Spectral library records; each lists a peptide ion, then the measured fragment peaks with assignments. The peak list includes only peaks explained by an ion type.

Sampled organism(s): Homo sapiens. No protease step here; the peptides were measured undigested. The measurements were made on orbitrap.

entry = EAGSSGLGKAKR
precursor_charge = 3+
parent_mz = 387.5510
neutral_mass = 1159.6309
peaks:
84.04 : 12 (immonium E-H2O)
84.08 : 8 (immonium K-NH3)
86.10 : 10 (immonium L/I)
102.06 : 11 (a1)
145.06 : 8 (int. GS)
173.09 : 11 (a2)
175.12 : 19 (y1)
183.08 : 30 (b2-H2O)
186.12 : 4 (int. GK)
201.09 : 3 (b2)
258.15 : 4 (int. SGL)
303.21 : 3 (y2)
327.13 : 4 (b4-H2O)
374.25 : 11 (y3)
421.21 : 7 (b10-NH3++)
516.30 : 6 (y11++)
559.37 : 43 (y5)
672.45 : 14 (y6)
729.47 : 47 (y7)
816.50 : 89 (y8)
903.54 : 34 (y9)
942.55 : 23 (y10-H2O)
960.56 : 100 (y10)
Confidence: very high

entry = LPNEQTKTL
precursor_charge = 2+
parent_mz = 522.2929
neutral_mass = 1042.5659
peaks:
74.06 : 10 (immonium T)
84.05 : 6 (immonium E-H2O)
84.08 : 18 (immonium K-NH3)
86.10 : 50 (immonium L/I)
87.06 : 3 (immonium N)
101.07 : 4 (immonium Q)
102.06 : 5 (immonium E)
132.10 : 10 (y1)
183.15 : 10 (a2)
211.14 : 7 (b2)
212.10 : 10 (int. PN)
215.14 : 7 (y2-H2O)
230.15 : 5 (int. TK)
233.15 : 16 (y2)
244.09 : 4 (int. NE)
341.15 : 5 (int. PNE)
361.25 : 4 (y3)
454.23 : 4 (b4)
462.29 : 5 (y4)
582.29 : 4 (b5)
683.34 : 3 (b6)
698.35 : 10 (int. PNEQTK)
701.38 : 3 (y6-H2O)
719.39 : 5 (y6)
811.43 : 8 (b7)
816.41 : 3 (y7-NH3)
833.44 : 14 (y7)
894.46 : 7 (b8-H2O)
912.48 : 22 (b8)
913.47 : 6 (y8-NH3)
930.49 : 100 (y8)
Confidence: very high

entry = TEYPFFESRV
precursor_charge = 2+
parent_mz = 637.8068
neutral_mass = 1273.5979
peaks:
120.08 : 10 (immonium F)
136.08 : 19 (immonium Y)
203.10 : 20 (a2)
217.13 : 6 (int. PF-CO)
231.10 : 41 (b2)
233.13 : 2 (int. YP-CO)
245.13 : 4 (int. PF)
249.12 : 2 (int. FE-CO)
261.13 : 1 (int. YP)
277.12 : 3 (int. FE)
361.22 : 7 (y3)
394.16 : 1 (b3)
490.27 : 4 (y4)
784.40 : 15 (y6)
864.43 : 2 (y7-NH3)
881.46 : 100 (y7)
1044.52 : 32 (y8)
Confidence: very high

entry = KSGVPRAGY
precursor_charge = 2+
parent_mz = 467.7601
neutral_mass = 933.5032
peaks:
70.07 : 4 (immonium P)
72.08 : 5 (immonium V)
84.08 : 87 (immonium K-NH3)
101.11 : 6 (a1)
136.08 : 2 (immonium Y)
198.12 : 2 (b2-H2O)
199.11 : 3 (b2-NH3)
344.23 : 3 (a4)
372.23 : 3 (b4)
459.25 : 6 (precursor-NH3++)
546.27 : 4 (y5-NH3)
563.29 : 40 (y5)
662.36 : 3 (y6)
719.38 : 39 (y7)
788.41 : 8 (y8-H2O)
806.42 : 100 (y8)
934.52 : 62 (precursor)
Confidence: very high

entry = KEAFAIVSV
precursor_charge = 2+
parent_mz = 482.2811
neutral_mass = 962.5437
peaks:
72.08 : 93 (immonium V)
84.08 : 21 (immonium K-NH3)
86.10 : 41 (immonium L/I)
118.09 : 44 (y1)
120.08 : 11 (immonium F)
157.13 : 2 (int. AI-CO)
185.13 : 2 (int. AI)
185.17 : 5 (int. IV-CO)
187.11 : 26 (y2-H2O)
205.12 : 100 (y2)
213.16 : 3 (int. IV)
219.11 : 2 (int. AF)
240.13 : 3 (b2-H2O)
258.15 : 5 (b2)
286.18 : 2 (y3-H2O)
290.15 : 9 (int. AFA)
304.19 : 5 (y3)
311.17 : 3 (b3-H2O)
329.18 : 5 (b3)
332.20 : 3 (int. FAI)
348.15 : 3 (int. EAF)
403.23 : 7 (int. AFAI)
419.19 : 7 (int. EAFA)
431.27 : 2 (int. FAIV)
476.25 : 4 (b4)
519.29 : 3 (a5)
547.29 : 31 (b5)
632.38 : 14 (a6)
642.36 : 4 (b6-H2O)
660.37 : 71 (b6)
731.45 : 8 (a7)
759.44 : 23 (b7)
828.46 : 2 (b8-H2O)
846.47 : 5 (b8)
Confidence: very high